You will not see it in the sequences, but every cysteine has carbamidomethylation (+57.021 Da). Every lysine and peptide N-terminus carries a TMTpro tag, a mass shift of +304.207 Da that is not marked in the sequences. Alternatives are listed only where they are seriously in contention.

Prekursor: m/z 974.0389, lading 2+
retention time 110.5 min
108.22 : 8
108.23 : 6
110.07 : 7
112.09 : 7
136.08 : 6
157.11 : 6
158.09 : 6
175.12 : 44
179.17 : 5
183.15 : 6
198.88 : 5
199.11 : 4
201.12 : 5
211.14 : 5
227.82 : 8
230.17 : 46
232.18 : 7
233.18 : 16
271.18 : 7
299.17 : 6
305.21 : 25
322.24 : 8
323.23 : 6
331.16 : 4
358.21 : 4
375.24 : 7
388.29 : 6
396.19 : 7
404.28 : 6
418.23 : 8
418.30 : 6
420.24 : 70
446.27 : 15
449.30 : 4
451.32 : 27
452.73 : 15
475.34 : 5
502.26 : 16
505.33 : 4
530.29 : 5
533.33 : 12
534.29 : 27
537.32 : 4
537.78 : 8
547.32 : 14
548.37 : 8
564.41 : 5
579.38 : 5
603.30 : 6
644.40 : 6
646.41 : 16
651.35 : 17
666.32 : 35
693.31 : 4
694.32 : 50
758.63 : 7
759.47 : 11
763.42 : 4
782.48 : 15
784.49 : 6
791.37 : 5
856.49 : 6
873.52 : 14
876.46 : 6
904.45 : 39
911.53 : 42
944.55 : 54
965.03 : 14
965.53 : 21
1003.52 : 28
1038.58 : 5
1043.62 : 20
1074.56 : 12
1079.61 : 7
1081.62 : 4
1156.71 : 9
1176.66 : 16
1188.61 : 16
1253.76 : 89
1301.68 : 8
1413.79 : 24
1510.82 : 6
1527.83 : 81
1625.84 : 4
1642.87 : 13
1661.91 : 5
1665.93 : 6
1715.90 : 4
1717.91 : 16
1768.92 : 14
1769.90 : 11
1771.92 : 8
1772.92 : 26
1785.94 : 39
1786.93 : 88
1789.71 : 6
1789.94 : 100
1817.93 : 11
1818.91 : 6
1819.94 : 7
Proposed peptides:
1) DNCPLVANLVTASLR, probability 0.99
Mods: only the fixed ones | Formula: C77[13C]7H144N22[15N]2O26S | Calculated mass: 1946.0580 Da | Error: +2.7 ppm | Bonds covered: 13 of 14 | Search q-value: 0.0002 | Source protein: DNA polymerase delta catalytic subunit (POLD1, P28340) | Position in protein: 835-849 | Taxon: Homo sapiens
Peak labels:
ion	m/z
imm. R-NH3	112.09
y1-H2O	157.11
y1-NH3	158.09
y1	175.12
int PL-CO	183.15
int VT	201.12
int PL	211.14
y2-NH3	271.18
int ANL	299.17
cleaved tag	305.21
y3-NH3	358.21
y3	375.24
b1	420.24
y4	446.27
y5-NH3	530.29
b2	534.29
y5	547.32
a3	666.32
b3	694.32
y7	759.47
b4	791.37
y8-NH3	856.49
y8	873.52
a5	876.46
b5	904.45
y9	944.55
parent-H2O^2	965.03
parent-NH3^2	965.53
b6	1003.52
y10	1043.62
b7	1074.56
y11	1156.71
b8	1188.61
y12	1253.76
b9	1301.68
y13	1413.79
y14-NH3	1510.82
y14	1527.83

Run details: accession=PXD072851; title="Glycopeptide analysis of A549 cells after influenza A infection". Conditions of this sample: organism: Homo sapiens; influenza A virus; strain: A549; material: cells; fraction: F14. Protein digestion was performed with trypsin. Fragmentation: HCD.